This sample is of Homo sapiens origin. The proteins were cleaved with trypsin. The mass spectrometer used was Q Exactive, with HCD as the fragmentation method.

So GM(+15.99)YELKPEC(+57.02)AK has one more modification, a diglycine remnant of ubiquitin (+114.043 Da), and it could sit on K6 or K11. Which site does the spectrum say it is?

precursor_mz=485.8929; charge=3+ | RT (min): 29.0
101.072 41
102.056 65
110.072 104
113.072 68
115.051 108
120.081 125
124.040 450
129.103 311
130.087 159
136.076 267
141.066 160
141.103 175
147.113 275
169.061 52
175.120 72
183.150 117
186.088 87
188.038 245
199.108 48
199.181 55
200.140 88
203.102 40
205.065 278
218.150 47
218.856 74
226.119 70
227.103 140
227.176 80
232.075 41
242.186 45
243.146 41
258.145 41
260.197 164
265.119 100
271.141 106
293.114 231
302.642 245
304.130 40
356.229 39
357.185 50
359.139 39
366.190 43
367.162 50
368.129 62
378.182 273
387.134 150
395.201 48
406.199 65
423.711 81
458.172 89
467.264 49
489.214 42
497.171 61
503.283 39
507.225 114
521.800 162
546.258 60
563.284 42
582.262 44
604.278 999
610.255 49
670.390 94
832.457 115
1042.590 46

Looking at y1 at 147.113, y3 at 378.182 and y5 at 604.278, the match is with K6, not with K11. The peptide is GM(+15.99)YELK(+114.04)PEC(+57.02)AK, with the modification on K6.

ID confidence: confident
Annotation: 102.056: imm. E, 129.103: y1-18, 130.087: y1-17, 136.076: imm. Y, 141.066: b2-64, 147.113: y1, 200.140: y2-18, 205.065: b2, 218.150: y2, 302.642: y5(2+), 304.130: b3-64, 368.129: b3, 378.182: y3, 387.134: int(PEC(+57.02)), 406.199: int(YEL), 423.711: y6(2+), 458.172: int(PEC(+57.02)A), 489.214: y4-18, 497.171: b4, 507.225: y4, 546.258: b5-64, 582.262: a5, 604.278: y5, 610.255: b5